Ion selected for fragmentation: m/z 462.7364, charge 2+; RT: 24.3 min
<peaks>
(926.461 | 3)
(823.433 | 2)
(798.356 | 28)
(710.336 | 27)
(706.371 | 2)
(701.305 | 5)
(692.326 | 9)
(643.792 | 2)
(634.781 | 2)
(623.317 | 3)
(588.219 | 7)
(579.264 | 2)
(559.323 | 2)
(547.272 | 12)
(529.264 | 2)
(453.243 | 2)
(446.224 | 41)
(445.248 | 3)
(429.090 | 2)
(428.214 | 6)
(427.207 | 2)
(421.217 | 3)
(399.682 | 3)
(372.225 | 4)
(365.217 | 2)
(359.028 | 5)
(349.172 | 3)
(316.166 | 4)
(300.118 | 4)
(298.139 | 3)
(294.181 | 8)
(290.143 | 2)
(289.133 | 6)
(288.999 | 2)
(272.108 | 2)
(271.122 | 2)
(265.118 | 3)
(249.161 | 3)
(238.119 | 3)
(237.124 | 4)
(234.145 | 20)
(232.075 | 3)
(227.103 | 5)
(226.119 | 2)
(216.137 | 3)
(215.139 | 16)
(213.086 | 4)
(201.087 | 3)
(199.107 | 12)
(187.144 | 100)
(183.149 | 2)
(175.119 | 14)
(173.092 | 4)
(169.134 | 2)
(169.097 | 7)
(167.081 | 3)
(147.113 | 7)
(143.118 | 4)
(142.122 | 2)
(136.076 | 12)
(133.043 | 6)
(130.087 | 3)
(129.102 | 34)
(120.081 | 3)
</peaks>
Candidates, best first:
1. TLYTPN[Deamidated]SK [0.99]
PTMs: deamidation on N6 | Taxon: Dicentrarchus labrax
Labelled peaks:
<peaks>
(926.461 | 3) <unknown>
(823.433 | 2) <unknown>
(798.356 | 28) <unknown>
(710.336 | 27) <y6>
(706.371 | 2) <unknown>
(701.305 | 5) <unknown>
(692.326 | 9) <y6-H2O>
(643.792 | 2) <unknown>
(634.781 | 2) <unknown>
(623.317 | 3) <unknown>
(588.219 | 7) <unknown>
(579.264 | 2) <unknown>
(559.323 | 2) <unknown>
(547.272 | 12) <y5>
(529.264 | 2) <y5-H2O>
(453.243 | 2) <unknown>
(446.224 | 41) <y4>
(445.248 | 3) <unknown>
(429.090 | 2) <unknown>
(428.214 | 6) <y4-H2O>
(427.207 | 2) <unknown>
(421.217 | 3) <unknown>
(399.682 | 3) <unknown>
(372.225 | 4) <unknown>
(365.217 | 2) <unknown>
(359.028 | 5) <unknown>
(349.172 | 3) <y3>
(316.166 | 4) <unknown>
(300.118 | 4) <int PN[Deamidated]S>
(298.139 | 3) <unknown>
(294.181 | 8) <unknown>
(290.143 | 2) <unknown>
(289.133 | 6) <unknown>
(288.999 | 2) <unknown>
(272.108 | 2) <unknown>
(271.122 | 2) <unknown>
(265.118 | 3) <int YT>
(249.161 | 3) <unknown>
(238.119 | 3) <unknown>
(237.124 | 4) <int YT-CO>
(234.145 | 20) <y2>
(232.075 | 3) <unknown>
(227.103 | 5) <unknown>
(226.119 | 2) <unknown>
(216.137 | 3) <y2-H2O>
(215.139 | 16) <b2>
(213.086 | 4) <int PN[Deamidated]>
(201.087 | 3) <unknown>
(199.107 | 12) <int TP>
(187.144 | 100) <a2>
(183.149 | 2) <unknown>
(175.119 | 14) <unknown>
(173.092 | 4) <unknown>
(169.134 | 2) <unknown>
(169.097 | 7) <unknown>
(167.081 | 3) <unknown>
(147.113 | 7) <y1>
(143.118 | 4) <unknown>
(142.122 | 2) <unknown>
(136.076 | 12) <immonium Y>
(133.043 | 6) <unknown>
(130.087 | 3) <y1-NH3>
(129.102 | 34) <y1-H2O>
(120.081 | 3) <unknown>
</peaks>

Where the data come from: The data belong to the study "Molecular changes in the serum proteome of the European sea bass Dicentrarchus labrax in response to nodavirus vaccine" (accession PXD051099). The analysed material came from Dicentrarchus labrax. Conditions of this sample: material: blood serum. Digestion: trypsin. Acquisition was done on Orbitrap Exploris 480.